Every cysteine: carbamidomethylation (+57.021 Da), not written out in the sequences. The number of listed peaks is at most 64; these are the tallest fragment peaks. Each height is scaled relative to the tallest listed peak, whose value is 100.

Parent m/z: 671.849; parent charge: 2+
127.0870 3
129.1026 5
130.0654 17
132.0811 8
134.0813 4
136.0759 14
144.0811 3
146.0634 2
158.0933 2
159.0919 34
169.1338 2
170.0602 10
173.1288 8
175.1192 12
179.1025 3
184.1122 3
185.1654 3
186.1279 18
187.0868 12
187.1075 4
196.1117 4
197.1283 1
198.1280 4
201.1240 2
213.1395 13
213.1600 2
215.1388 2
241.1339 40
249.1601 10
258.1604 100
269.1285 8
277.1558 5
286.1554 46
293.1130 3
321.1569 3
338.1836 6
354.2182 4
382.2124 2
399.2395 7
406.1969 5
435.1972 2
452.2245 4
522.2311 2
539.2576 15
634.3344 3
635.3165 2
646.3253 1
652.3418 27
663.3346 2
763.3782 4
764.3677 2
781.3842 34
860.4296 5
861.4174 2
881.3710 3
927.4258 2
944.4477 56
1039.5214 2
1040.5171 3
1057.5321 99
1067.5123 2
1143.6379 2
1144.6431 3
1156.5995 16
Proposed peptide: WVLYELSNYR [almost certain]
Elemental formula: C64H91N15O17 | Calculated mass: 1341.6717 Da | Intensity explained: 74% | Bond coverage: 9 of 9 | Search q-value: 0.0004 | From protein: Gamma-crystallin D (CRYGD, P07320) | Location: 131-140 | Observed mass: 1341.683 Da | Peptide ends: one end was not made by the enzyme | Order not fixed by the main ion series: none
Peak annotations:
175.12  y1
338.18  y2
452.22  y3
539.26  y4
652.34  y5
781.38  y6
944.45  y7
1057.53  y8
1156.60  y9
286.16  b2
399.24  b3
158.09  y1-17
321.16  y2-17
435.20  y3-17
522.23  y4-17
634.33  y5-18
635.32  y5-17
763.38  y6-18
927.43  y7-17
1039.52  y8-18
258.16  a2
663.33  parent-17^2
173.13  LS-28 internal
185.17  VL-28 internal
201.12  LS internal
213.16  VL internal
249.16  LY-28 internal
277.16  LY internal
293.11  YE internal
406.20  LYE internal
136.08  imm(Y)
159.09  imm(W)
1040.52  y8-18+i

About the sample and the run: The sample comes from Homo sapiens. Sample details: material: lens fiber cells; extract: urea-insoluble fraction; lens region: inner nucleus. The enzyme used for digestion was trypsin. These are HCD spectra acquired on Q Exactive.